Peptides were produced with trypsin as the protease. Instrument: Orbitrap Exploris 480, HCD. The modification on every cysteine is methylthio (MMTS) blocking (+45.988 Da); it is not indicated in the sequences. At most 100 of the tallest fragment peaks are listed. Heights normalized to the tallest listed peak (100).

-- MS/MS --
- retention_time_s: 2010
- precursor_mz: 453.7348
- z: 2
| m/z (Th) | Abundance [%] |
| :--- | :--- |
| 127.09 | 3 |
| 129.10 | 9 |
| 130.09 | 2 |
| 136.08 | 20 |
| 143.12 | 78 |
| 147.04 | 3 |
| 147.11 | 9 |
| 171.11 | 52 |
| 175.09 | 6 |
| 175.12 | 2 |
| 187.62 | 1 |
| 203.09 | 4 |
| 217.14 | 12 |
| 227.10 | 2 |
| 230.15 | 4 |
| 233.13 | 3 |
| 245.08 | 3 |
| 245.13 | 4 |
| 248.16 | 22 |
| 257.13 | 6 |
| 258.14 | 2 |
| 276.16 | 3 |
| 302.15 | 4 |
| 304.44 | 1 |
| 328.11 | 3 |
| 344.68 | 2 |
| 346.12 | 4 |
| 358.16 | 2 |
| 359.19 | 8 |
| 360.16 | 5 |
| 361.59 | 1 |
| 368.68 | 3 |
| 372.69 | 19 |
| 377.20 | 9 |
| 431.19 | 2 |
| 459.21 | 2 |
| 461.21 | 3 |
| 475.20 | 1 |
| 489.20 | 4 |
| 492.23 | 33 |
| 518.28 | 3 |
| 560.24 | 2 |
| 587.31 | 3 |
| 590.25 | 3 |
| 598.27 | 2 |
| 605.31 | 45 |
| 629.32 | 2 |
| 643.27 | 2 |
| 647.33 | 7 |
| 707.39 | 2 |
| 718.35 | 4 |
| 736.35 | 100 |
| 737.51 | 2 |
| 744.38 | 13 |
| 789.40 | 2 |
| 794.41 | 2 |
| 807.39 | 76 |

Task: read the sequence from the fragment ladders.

Precursor neutral mass is 905.455 Da (m/z 453.7348, charge state 2+).

y ladder as read from the C-terminus, with water plus a proton (19.018) as the base:
y1 147.11: +128.09 = K
y2 248.16: +101.05 = T
y3 377.20: +129.04 = E
y4 492.23: +115.03 = D
y5 605.31: +113.08 = L/I
y6 736.35: +131.04 = M
y7 807.39: +71.04 = A
From the end of the y ladder to the whole peptide (MH+): 99.07 = V

b series read N-terminus first; origin at a proton (1.007):
b2 171.11: +170.10 = a gap that could be A + V, or G + L/I
b3 302.15: +131.04 = M

Peptide: VAMIDETK | calculated mass: 905.453 Da. Note that the steps do not separate L from I.

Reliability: 99%
Annotated peaks:
129.10 y1-H2O
130.09 y1-NH3
143.12 a2
147.11 y1
171.11 b2
175.09 int. AM-CO
203.09 int. AM
217.14 int. MI-CO
230.15 y2-H2O
245.08 int. DE
245.13 int. MI
248.16 y2
302.15 b3
328.11 int. DET-H2O
346.12 int. DET
359.19 y3-H2O
360.16 int. MID
368.68 y6++
377.20 y3
431.19 int. AMID
459.21 int. IDET
475.20 y4-NH3
489.20 int. MIDE
492.23 y4
605.31 y5
718.35 y6-H2O
736.35 y6
807.39 y7